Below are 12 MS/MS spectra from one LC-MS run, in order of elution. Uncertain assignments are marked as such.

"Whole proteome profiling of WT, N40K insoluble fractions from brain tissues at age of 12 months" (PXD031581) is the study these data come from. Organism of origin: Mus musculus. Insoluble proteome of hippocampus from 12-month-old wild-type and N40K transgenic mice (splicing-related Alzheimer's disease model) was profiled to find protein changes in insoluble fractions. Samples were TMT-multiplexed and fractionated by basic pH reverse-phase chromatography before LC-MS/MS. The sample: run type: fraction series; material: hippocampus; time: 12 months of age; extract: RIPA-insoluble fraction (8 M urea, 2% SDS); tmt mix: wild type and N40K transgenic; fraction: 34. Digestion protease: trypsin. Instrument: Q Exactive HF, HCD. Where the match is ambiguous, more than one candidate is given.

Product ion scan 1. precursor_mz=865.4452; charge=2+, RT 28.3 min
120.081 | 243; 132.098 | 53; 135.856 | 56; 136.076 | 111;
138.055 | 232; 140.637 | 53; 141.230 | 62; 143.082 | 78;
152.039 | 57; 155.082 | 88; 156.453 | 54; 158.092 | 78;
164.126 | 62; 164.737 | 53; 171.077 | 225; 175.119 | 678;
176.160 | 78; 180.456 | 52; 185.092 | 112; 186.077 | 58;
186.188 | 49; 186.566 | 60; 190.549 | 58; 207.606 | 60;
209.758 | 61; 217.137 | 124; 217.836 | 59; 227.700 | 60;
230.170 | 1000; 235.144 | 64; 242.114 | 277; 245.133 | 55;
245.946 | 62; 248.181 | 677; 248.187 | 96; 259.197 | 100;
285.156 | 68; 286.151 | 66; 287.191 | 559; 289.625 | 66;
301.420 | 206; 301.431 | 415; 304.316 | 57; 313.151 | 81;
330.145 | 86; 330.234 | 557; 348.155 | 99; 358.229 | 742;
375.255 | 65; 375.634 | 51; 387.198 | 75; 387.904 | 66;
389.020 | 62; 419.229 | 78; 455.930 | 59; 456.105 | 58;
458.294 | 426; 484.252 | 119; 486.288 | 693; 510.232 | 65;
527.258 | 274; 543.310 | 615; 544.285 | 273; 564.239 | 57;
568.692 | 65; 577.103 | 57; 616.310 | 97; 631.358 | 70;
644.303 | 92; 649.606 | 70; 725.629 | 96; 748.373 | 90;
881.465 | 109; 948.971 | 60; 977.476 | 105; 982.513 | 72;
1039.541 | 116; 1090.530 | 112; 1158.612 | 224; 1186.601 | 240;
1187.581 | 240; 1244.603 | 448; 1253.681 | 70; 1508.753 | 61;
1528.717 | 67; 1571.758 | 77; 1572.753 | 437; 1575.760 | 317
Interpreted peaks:
y1 +R	175.119
y6	544.285
y8 +GF	748.373
y11 +GAT	977.476
y12 +P(ox)	1090.530
y13 +P	1187.581
y14 +G	1244.603
b1 +(tmt)-G	287.191
b2 +A	358.229
b3 +Q	486.288
b4 +G	543.310
b8	881.465
b9 +T	982.513
b10 +G	1039.541
b11 +F	1186.601
y1-NH3	158.092
y3-NH3	286.151
y6-NH3	527.258
a1	259.197
a2	330.234
a3	458.294
a11	1158.612
internal-AA	143.082
internal-GP	155.082
internal-P(ox)G	171.077
internal-P(ox)GA	242.114
internal-P(ox)GAA	313.151
immonium F	120.081
tag ion	230.170
Peptide call: (tmt)-GAQGPP(ox)GATGFP(ox)GAAGR
Confidence: leaning

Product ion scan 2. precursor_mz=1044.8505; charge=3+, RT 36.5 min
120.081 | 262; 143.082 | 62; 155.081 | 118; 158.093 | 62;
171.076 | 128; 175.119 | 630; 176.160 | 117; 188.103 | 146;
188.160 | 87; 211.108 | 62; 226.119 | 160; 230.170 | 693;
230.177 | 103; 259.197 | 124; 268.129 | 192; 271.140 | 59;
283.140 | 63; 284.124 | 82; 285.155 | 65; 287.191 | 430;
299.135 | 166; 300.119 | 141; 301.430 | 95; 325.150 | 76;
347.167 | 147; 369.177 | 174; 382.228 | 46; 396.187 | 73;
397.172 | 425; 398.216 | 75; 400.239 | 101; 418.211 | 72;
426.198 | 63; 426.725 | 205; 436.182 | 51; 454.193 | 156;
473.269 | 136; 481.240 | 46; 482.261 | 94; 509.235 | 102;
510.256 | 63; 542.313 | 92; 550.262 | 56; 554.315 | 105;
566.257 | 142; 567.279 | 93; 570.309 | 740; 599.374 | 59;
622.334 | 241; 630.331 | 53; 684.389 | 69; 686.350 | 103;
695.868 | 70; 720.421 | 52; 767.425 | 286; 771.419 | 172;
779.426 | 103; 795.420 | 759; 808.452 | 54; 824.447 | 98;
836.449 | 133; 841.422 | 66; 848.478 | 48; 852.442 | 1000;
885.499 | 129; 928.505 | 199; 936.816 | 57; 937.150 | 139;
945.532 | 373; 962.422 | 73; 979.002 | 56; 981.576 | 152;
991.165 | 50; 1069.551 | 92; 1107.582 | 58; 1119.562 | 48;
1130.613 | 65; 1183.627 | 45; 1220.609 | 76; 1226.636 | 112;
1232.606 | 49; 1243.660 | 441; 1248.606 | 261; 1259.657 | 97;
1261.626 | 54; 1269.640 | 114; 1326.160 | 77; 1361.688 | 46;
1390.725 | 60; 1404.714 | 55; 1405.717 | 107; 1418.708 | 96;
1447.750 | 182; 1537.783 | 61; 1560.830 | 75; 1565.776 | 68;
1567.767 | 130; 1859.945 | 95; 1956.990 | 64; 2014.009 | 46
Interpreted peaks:
y1 +R	175.119
y10²⁺	510.256
y13 +ASA	1248.606
y1-NH3	158.093
y24-H2O²⁺	1261.626
b23-H2O²⁺	1326.160
tag ion	230.170
Peptide call: (tmt)-QYAENYTRPSSRNSASATTPLSGNSSR isolated at M+1
Confidence: tentative

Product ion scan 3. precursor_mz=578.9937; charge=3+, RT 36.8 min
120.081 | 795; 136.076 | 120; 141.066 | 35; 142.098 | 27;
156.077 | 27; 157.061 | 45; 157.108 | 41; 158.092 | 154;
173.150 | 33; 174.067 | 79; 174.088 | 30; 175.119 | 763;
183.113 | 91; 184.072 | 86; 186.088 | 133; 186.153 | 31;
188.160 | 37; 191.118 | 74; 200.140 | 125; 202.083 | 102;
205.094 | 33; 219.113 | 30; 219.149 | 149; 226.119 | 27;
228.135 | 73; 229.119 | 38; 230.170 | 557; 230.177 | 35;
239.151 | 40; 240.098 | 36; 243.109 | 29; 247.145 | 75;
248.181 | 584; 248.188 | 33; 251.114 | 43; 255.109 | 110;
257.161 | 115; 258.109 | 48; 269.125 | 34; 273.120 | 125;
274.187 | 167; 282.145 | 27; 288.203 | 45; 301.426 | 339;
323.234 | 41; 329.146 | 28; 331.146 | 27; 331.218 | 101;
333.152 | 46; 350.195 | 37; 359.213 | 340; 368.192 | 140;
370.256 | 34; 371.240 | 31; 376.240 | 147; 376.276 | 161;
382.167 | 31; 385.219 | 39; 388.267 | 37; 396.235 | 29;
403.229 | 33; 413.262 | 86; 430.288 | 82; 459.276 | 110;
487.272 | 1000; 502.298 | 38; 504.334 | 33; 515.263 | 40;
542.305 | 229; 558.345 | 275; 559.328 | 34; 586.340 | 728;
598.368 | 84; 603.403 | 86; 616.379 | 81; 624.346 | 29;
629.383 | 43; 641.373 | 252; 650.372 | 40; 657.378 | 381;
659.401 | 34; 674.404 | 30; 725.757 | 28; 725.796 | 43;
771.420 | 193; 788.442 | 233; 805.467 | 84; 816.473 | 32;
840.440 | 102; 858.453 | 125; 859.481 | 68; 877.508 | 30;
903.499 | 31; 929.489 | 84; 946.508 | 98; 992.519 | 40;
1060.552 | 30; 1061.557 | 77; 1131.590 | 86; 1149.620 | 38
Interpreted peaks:
y1 +R	175.119
y2 +V	274.187
y3 +R	430.288
y4 +E	559.328
y6 +FV	805.467
y11²⁺	624.346
b1 +(tmt)-E	359.213
b2 +Q	487.272
b3 +V	586.340
b4 +A	657.378
b5 +N	771.420
b6 +S	858.453
b7 +A	929.489
y1-H2O	157.108
y1-NH3	158.092
y2-NH3	257.161
y3-NH3	413.262
y4-NH3	542.305
y5-NH3	641.373
y6-NH3	788.442
y7-NH3	859.481
y8-NH3	946.508
y9-NH3	1060.552
y10-NH3	1131.590
b6-H2O	840.440
a1	331.218
a2	459.276
a3	558.345
a4	629.383
internal-NS-CO	174.088
internal-NS-H2O	184.072
internal-AN	186.088
internal-AF-CO	191.118
internal-QV-CO	200.140
internal-NS	202.083
internal-AF	219.113
internal-FV-CO	219.149
internal-QV	228.135
internal-VE	229.119
internal-FV	247.145
internal-ANS-H2O	255.109
internal-ANS	273.120
internal-VER	385.219
immonium F	120.081
tag ion	230.170
y9-NH3 13C	1061.557
Peptide call: (tmt)-EQVANSAFVERVR isolated at M+1
Confidence: confident
Calculated mass: 1732.9423 Da | Residues the ladder does not order: F8-V9

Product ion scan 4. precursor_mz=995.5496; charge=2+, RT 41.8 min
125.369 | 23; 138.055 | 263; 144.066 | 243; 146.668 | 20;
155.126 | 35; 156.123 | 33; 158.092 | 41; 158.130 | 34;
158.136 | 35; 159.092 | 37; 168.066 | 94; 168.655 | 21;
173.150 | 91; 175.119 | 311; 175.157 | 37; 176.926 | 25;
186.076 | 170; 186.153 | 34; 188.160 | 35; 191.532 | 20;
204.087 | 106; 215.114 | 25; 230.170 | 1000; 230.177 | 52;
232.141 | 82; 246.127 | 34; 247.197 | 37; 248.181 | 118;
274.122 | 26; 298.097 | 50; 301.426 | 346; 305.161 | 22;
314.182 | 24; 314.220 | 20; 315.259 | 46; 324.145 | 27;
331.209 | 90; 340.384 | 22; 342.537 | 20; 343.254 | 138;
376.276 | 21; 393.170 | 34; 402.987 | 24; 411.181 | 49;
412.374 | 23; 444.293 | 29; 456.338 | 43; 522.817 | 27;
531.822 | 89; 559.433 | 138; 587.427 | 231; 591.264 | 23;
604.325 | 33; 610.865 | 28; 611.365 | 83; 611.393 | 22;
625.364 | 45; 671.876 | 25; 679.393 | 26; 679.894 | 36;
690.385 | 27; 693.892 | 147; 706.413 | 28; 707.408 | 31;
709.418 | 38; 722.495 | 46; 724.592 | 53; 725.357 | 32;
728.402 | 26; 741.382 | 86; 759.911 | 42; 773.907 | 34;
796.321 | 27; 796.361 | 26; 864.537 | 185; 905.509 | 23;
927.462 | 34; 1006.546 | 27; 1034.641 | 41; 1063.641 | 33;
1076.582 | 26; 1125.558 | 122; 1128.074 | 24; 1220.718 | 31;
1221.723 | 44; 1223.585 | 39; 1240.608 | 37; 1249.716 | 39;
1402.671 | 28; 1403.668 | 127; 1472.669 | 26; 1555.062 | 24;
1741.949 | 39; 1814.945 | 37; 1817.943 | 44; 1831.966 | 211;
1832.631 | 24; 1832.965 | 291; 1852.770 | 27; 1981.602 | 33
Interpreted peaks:
y1 +R	175.119
y2 +G	232.141
y3 +V	331.209
y4 +I	444.293
y5 +C(cam)	604.325
y6 +H	741.382
y7 +W	927.462
y9 +PT	1125.558
y11 +YN	1402.671
b1 +(tmt)-K(tmt)	587.427
b3 +YN	864.537
y1-NH3	158.092
y2-NH3	215.114
y3-NH3	314.182
a1	559.433
a2	722.495
internal-HC(cam)I	411.181
immonium W	159.092
tag ion	230.170
y11 13C	1403.668
Peptide call: (tmt)-K(tmt)YNPTWHC(cam)IVGR isolated at M+1
Confidence: confident
Calculated mass: 1988.0820 Da | Residues the ladder does not order: Y2-N3, P4-T5

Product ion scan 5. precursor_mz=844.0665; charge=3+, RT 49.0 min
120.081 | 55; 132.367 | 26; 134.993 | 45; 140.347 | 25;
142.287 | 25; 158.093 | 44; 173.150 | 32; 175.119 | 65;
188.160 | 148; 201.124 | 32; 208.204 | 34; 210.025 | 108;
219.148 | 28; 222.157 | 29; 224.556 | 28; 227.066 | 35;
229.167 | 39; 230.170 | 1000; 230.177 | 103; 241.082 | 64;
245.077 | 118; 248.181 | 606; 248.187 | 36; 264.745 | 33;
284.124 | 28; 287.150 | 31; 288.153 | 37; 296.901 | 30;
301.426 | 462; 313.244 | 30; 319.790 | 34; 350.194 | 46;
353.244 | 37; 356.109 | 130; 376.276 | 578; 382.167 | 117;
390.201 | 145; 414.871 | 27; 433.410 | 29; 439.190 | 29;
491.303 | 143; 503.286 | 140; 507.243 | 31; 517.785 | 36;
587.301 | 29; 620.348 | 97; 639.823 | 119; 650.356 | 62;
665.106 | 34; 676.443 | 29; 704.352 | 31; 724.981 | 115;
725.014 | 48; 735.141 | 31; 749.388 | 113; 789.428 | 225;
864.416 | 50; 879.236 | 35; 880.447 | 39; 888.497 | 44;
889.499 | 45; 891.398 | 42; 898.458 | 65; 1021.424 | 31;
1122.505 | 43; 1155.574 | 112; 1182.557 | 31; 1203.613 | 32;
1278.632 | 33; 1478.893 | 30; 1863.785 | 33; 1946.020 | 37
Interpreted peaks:
y1 +K(tmt)	376.276
y2 +D	491.303
y3 +E	620.348
y4 +E	749.388
y5 +D	864.416
y7 +EE	1122.505
b1 +(tmt)-C(cam)	390.201
b2 +L	503.286
b3 +F	650.356
b6²⁺ +RVE	517.785
b8 +ED	1278.632
b8²⁺	639.823
b9²⁺ +E	704.352
b4-NH3	789.428
b5-NH3	888.497
immonium F	120.081
tag ion	230.170
b5-NH3 13C	889.499
Peptide call: (tmt)-C(cam)LFRVEEDEEEDEEDK(tmt) isolated at M+1
Confidence: confident
Calculated mass: 2528.1630 Da | Residues the ladder does not order: R4-E6, E7-D8

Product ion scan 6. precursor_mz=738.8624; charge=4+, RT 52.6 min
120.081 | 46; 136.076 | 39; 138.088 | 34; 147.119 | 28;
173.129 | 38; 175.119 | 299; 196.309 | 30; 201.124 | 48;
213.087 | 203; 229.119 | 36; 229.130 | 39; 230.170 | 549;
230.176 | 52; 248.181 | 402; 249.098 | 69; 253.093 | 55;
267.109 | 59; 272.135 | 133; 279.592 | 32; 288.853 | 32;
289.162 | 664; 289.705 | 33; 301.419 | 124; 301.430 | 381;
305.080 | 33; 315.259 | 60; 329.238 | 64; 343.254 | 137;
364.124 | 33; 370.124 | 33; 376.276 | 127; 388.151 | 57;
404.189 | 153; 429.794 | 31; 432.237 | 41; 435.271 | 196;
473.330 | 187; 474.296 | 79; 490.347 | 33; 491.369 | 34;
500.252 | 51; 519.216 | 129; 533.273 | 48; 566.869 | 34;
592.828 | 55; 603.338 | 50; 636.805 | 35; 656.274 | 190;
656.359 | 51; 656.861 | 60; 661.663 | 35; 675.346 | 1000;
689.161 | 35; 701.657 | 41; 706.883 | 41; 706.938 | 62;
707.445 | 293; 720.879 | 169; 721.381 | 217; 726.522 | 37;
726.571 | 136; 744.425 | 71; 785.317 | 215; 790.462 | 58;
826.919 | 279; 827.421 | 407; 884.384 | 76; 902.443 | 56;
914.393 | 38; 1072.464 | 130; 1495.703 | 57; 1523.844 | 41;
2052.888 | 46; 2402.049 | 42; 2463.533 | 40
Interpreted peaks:
y1 +R	175.119
y2 +N	289.162
y3 +D	404.189
y4 +D	519.216
y5 +H	656.274
y6 +E	785.317
y7 +V	884.384
y9 +ST	1072.464
b1 +(tmt)-I	343.254
b2 +M	474.296
b3 +E	603.338
b9²⁺	656.359
b10²⁺ +E	720.879
b12²⁺ +PD	826.919
y2-NH3	272.135
b5-NH3	902.443
b6-NH3²⁺	500.252
a1	315.259
tag ion	230.170
b9²⁺ 13C	656.861
b10²⁺ 13C	721.381
b12²⁺ 13C	827.421
Peptide call: (tmt)-IMEC(cam)RPPVVEPDINSTVEHDDNR isolated at M+1
Confidence: fairly confident
Calculated mass: 2950.4116 Da | Residues the ladder does not order: C4-V9, P11-D12, I13-N14, S15-T16

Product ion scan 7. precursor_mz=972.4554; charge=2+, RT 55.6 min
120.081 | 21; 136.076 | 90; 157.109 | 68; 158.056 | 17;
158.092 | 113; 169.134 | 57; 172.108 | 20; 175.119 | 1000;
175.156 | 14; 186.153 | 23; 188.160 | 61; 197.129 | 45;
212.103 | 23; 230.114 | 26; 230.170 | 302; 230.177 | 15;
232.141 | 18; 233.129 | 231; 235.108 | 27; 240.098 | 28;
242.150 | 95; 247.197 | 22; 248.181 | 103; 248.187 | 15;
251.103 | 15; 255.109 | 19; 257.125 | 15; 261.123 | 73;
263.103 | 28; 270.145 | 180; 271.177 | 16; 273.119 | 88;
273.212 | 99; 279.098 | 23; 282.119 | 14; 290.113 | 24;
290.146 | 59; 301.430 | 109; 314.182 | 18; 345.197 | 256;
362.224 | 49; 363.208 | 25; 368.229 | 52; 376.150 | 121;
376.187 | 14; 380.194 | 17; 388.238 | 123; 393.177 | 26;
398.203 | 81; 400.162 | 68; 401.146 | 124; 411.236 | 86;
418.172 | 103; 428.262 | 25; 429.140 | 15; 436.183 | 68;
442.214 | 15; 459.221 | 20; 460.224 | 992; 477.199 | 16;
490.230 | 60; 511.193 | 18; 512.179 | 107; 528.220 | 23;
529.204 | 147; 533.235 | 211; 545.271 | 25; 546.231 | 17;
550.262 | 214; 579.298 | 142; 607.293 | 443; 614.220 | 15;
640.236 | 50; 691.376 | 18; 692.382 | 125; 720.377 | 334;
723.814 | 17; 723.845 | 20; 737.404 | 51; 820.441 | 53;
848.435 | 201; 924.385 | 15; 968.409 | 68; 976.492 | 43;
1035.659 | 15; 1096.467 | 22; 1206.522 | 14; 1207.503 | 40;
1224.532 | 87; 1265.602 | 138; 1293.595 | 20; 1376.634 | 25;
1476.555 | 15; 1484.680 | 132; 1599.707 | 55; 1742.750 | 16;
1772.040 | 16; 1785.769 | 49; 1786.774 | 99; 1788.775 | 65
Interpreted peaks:
y1 +R	175.119
y2 +D	290.146
y4 +PY	550.262
y8	968.409
y9 +Q	1096.467
y10 +Q	1224.532
y12 +FL	1484.680
y13 +D	1599.707
b1 +(tmt)-D	345.197
b2 +D	460.224
b3 +F	607.293
b4 +L	720.377
b5 +Q	848.435
b6 +Q	976.492
b9 +N(-nh3)GY	1293.595
y1-H2O	157.109
y1-NH3	158.092
y2-NH3	273.119
y3-NH3	436.183
y4-NH3	533.235
y10-H2O	1206.522
y10-NH3	1207.503
b2-H2O	442.214
b10-H2O	1376.634
a3	579.298
a4	692.382
a5	820.441
a9	1265.602
internal-PY-CO	233.129
internal-DF-CO	235.108
internal-LQ	242.150
internal-YD-CO	251.103
internal-QQ	257.125
internal-PY	261.123
internal-DF	263.103
internal-YD	279.098
internal-PYD	376.150
internal-DFL	376.187
internal-TPYD	477.199
immonium F	120.081
immonium Y	136.076
tag ion	230.170
Peptide call: (tmt)-DDFLQQN(-nh3)GYTPYDR
Confidence: leaning

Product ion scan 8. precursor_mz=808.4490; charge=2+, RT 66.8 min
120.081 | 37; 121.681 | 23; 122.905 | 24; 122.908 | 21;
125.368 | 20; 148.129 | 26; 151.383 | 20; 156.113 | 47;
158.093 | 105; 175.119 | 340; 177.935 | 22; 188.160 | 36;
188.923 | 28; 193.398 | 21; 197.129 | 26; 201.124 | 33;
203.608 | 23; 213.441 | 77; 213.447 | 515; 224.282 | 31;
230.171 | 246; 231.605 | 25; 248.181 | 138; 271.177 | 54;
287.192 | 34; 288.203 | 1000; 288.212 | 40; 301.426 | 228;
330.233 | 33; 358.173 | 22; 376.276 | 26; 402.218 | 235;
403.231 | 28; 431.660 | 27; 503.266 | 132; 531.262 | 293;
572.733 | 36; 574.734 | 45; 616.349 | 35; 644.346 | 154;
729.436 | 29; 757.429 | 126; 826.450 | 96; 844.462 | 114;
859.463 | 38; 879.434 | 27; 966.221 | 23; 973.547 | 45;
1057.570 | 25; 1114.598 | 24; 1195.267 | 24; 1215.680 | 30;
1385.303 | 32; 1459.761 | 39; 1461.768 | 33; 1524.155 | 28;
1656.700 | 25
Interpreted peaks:
y1 +R	175.119
y2 +L	288.203
y3 +D	403.231
y8	859.463
b1 +(tmt)-G	287.192
b2 +D	402.218
b3 +Q(deam)	531.262
b4 +I	644.346
b5 +L	757.429
b6 +S	844.462
b8 +VN	1057.570
b9 +G	1114.598
y1-NH3	158.093
y2-NH3	271.177
b6-H2O	826.450
a3	503.266
a4	616.349
a5	729.436
internal-LS	201.124
internal-SVNG	358.173
tag ion	230.171
Peptide call: (tmt)-GDQ(deam)ILSVNGVDLR
Confidence: confident
Calculated mass: 1614.8780 Da | Residues the ladder does not order: V7-N8

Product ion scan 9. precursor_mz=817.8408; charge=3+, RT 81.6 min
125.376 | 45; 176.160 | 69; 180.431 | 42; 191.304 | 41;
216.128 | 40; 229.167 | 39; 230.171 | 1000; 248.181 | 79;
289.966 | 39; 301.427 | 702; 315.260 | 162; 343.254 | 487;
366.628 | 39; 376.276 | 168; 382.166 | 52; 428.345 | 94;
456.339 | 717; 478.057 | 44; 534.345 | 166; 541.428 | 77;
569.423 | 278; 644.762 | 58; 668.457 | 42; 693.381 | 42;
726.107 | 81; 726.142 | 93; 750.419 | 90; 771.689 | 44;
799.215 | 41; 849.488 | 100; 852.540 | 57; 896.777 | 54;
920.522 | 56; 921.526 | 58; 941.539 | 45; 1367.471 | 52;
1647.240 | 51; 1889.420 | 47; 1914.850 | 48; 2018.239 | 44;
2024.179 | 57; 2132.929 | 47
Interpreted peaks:
y1 +K(tmt)	376.276
y3 +GT	534.345
y5 +SE	750.419
y6 +V	849.488
y7 +A	920.522
y14²⁺	941.539
b1 +(tmt)-L	343.254
b2 +L	456.339
b3 +L	569.423
b6 +PGE	852.540
a1	315.260
a2	428.345
a3	541.428
tag ion	230.171
y7 13C	921.526
Peptide call: (tmt)-LLLPGELAK(tmt)HAVSEGTK(tmt) isolated at M+1
Confidence: confident
Calculated mass: 2449.4877 Da | Residues the ladder does not order: P4-E6, L7-H10, S13-E14, G15-T16

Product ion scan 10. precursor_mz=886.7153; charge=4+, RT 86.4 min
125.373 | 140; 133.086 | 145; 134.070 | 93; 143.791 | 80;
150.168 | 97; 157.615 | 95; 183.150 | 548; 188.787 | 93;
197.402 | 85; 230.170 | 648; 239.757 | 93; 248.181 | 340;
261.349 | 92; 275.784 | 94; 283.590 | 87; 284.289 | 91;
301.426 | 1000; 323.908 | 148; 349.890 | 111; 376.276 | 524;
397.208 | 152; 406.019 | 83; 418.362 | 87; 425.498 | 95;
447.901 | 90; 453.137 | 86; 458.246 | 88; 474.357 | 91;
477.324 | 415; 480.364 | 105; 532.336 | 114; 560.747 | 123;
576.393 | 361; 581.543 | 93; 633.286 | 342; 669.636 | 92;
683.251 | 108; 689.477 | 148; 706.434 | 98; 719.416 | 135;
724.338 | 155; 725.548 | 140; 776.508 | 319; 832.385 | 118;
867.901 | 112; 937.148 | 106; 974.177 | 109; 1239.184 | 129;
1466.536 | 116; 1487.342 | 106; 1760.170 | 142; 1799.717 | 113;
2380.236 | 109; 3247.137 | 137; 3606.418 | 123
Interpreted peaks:
y1 +K(tmt)	376.276
y2 +T	477.324
y3 +V	576.393
y4 +I	689.477
y5 +S	776.508
b4	633.286
b8²⁺	560.747
b11²⁺ +VLD	724.338
internal-PIGE	397.208
tag ion	230.170
Peptide call: (tmt)-GAC(cam)DSREDVLDSQALPIGELDSAHSIVTK(tmt) isolated at M+2
Confidence: leaning
Alternatives: (tmt)-GAC(cam)DSREDVLDSQ(deam)ALPIGELDSAHSIVTK(tmt) isolated at M+1 [doubtful]
A deamidated peptide is hard to tell from a heavier isotope of the unmodified one.

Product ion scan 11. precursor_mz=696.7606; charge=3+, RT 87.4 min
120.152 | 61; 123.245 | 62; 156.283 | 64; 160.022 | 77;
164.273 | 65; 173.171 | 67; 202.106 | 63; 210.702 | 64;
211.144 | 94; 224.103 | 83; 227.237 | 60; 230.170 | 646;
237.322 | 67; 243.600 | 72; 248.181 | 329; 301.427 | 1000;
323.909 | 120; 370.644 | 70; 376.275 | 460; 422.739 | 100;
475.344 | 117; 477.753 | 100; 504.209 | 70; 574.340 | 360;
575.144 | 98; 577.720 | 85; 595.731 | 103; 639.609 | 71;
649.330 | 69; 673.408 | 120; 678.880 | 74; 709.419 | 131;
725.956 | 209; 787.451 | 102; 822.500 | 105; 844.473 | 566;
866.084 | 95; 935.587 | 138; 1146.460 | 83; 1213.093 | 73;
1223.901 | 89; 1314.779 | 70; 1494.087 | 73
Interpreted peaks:
y1 +K(tmt)	376.275
y2 +V	475.344
y4 +D(-h2o)H	709.419
y5 +L	822.500
y6 +I	935.587
b4	574.340
b5 +V	673.408
b6 +N	787.451
b7 +G	844.473
tag ion	230.170
Peptide call: (tmt)-TVSGVNGPLVILD(-h2o)HVK(tmt)
Confidence: fairly confident
Calculated mass: 2087.2509 Da | Residues the ladder does not order: T1-G4, P8-V10, D13-H14

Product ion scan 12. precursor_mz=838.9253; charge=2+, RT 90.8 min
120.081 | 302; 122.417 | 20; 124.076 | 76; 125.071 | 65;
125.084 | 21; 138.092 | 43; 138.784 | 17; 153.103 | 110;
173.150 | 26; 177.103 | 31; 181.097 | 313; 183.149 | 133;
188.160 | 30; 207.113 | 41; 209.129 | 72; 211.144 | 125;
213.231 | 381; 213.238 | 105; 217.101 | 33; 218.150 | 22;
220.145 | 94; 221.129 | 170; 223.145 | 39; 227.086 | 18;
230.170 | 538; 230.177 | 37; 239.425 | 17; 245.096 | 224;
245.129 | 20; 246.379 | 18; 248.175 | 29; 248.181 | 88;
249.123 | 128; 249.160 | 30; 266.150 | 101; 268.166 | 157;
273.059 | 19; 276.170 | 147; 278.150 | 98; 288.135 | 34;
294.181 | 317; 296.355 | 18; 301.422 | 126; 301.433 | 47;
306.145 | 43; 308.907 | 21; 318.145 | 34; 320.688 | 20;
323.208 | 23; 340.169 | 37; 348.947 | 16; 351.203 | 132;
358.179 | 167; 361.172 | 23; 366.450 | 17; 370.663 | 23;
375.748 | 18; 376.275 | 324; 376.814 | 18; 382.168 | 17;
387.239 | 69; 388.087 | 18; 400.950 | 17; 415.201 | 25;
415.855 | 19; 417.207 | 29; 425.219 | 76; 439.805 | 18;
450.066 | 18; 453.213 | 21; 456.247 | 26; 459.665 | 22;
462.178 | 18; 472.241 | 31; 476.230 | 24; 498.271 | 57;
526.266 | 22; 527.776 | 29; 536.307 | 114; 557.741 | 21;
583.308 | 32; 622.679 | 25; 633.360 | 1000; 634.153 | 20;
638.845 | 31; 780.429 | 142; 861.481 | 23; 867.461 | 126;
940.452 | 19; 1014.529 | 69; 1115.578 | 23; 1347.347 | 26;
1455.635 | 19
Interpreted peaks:
y1 +K(tmt)	376.275
y2 +C(cam)	536.307
y3 +P	633.360
y4 +F	780.429
y5 +S	867.461
y6 +F	1014.529
y7 +T	1115.578
b2 +M(ox)P	245.096
b3 +L	358.179
b4 +G	415.201
b2-CH4SO	181.097
b2-H2O	227.086
b3-CH4SO	294.181
b3-H2O	340.169
b4-CH4SO	351.203
b5-CH4SO	498.271
a2	217.101
internal-PLG	268.166
internal-GFT-H2O	288.135
internal-GFT	306.145
internal-GFTF	453.213
immonium F	120.081
tag ion	230.170
Peptide call: M(ox)PLGFTFSFPC(cam)K(tmt)
Confidence: leaning
Alternatives: MP(ox)LGFTFSFPC(cam)K(tmt) [doubtful]
The site of the modification is ambiguous.